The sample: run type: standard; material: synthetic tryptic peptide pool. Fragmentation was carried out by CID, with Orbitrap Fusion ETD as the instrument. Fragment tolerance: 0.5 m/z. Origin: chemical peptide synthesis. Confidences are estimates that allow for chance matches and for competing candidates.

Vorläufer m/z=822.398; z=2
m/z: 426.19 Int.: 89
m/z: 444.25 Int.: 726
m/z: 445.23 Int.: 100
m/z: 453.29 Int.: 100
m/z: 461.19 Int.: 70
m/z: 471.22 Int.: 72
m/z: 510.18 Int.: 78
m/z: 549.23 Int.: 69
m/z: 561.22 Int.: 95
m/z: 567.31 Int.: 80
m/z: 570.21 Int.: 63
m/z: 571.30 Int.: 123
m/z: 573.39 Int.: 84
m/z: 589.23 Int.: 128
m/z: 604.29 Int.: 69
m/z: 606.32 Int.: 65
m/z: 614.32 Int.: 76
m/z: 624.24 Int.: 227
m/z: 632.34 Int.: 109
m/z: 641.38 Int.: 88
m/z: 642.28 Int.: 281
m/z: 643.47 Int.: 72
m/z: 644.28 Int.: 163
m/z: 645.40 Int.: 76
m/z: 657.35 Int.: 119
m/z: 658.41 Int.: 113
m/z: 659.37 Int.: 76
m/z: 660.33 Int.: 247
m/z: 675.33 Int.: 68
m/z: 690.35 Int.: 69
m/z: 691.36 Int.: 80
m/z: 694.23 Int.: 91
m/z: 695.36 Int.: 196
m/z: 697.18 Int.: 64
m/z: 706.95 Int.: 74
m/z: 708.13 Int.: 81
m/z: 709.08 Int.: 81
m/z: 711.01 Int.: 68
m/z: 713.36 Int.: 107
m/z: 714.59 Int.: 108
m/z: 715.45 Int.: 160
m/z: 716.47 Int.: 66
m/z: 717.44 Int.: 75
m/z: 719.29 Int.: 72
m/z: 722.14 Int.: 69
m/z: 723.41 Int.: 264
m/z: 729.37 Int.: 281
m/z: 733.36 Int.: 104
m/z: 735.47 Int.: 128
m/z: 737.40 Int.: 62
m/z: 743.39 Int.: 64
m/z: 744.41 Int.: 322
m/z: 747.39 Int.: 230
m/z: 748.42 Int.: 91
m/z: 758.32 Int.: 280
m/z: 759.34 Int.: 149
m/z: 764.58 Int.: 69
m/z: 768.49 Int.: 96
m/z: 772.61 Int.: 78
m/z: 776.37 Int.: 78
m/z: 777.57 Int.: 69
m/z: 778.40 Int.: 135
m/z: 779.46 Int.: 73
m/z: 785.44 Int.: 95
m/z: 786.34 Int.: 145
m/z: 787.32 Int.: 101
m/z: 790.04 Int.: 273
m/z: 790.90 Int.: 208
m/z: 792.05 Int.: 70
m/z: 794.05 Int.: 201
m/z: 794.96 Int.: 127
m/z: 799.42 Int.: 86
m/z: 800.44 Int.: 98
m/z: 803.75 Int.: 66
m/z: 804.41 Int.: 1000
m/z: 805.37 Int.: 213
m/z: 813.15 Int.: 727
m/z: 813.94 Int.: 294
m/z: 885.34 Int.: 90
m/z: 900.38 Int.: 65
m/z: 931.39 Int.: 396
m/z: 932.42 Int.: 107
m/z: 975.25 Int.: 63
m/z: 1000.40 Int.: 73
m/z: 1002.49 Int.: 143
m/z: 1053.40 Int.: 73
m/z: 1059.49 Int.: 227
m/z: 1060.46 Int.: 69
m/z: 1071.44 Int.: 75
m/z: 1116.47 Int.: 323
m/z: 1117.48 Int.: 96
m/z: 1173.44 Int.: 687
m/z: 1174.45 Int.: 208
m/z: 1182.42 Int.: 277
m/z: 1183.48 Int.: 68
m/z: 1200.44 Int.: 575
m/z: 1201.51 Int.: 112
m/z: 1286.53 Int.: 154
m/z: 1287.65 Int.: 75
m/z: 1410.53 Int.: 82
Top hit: GVGGSLGGGAGDDAEPLSK
Est. probability: 0.99
Modifications: none | Calculated monoisotopic mass: 1642.7798 Da | Explained intensity: 51% | Backbone bonds with an ion: 13 of 18 | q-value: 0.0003 | Neutral mass: 1642.781 Da | Residues whose order the peaks leave open: G3-S5, G11-D12, P16-L17, S18-K19
Assignments: 444.25: y4 | 573.39: y5 | 644.28: y6 | 759.34: y7 | 931.39: y9 | 1002.49: y10 | 1059.49: y11 | 1116.47: y12 | 1173.44: y13 | 1286.53: y14 | 744.41: y17(2+) | 794.05: y18(2+) | 471.22: b6 | 642.28: b9 | 713.36: b10 | 885.34: b12 | 1000.40: b13 | 1071.44: b14 | 1200.44: b15 | 1410.53: b17 | 426.19: y4-H2O | 453.29: b6-H2O | 510.18: b7-H2O | 567.31: b8-H2O | 624.24: b9-H2O | 695.36: b10-H2O | 1053.40: b14-H2O | 1182.42: b15-H2O | 614.32: a9 | 813.15: precursor-H2O(2+) | 445.23: y4 13C | 643.47: b9 13C | 645.40: y6 13C | 932.42: y9 13C | 1060.46: y11 13C | 1117.48: y12 13C | 1174.45: y13 13C | 1183.48: b15-H2O 13C | 1201.51: b15 13C | 1287.65: y14 13C